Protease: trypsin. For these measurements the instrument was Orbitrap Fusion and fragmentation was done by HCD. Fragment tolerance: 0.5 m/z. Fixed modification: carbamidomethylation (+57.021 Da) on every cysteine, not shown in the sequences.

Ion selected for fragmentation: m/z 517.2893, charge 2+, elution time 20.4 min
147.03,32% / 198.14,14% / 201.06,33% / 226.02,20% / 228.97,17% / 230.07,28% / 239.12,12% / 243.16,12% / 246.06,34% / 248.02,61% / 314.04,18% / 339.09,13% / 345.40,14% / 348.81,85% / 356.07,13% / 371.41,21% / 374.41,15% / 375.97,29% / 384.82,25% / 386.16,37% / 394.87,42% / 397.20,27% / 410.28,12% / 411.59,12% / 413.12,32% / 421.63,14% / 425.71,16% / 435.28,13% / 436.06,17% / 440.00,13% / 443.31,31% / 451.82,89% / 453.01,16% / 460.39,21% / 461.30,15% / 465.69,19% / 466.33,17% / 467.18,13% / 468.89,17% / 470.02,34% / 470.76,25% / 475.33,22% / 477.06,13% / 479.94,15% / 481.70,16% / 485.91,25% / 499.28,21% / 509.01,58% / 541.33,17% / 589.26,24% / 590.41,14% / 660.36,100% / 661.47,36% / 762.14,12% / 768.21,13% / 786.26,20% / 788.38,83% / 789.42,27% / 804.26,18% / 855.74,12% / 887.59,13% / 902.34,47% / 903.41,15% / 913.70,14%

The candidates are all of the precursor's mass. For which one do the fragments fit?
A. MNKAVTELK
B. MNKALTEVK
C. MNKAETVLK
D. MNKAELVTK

D, MNKAELVTK. Matches among the b and y ions: 10 for A, 11 for B, 11 for C and 13 for D.

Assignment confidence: 99%
Peak identities: y(6) (660.36), y(8)++ (451.82), y(7) (788.38), y(2) (248.02), parent-NH3++ (509.01), y(8) (902.34), y(7)++ (394.87), y(6) isotope (661.47), b(2) (246.06), y(1) (147.03), y(2)-H2O (230.07), y(7) isotope (789.42), y(5) (589.26), b(7) (786.26), b(2)-NH3 (228.97), y(8) isotope (903.41), b(3)-H2O (356.07)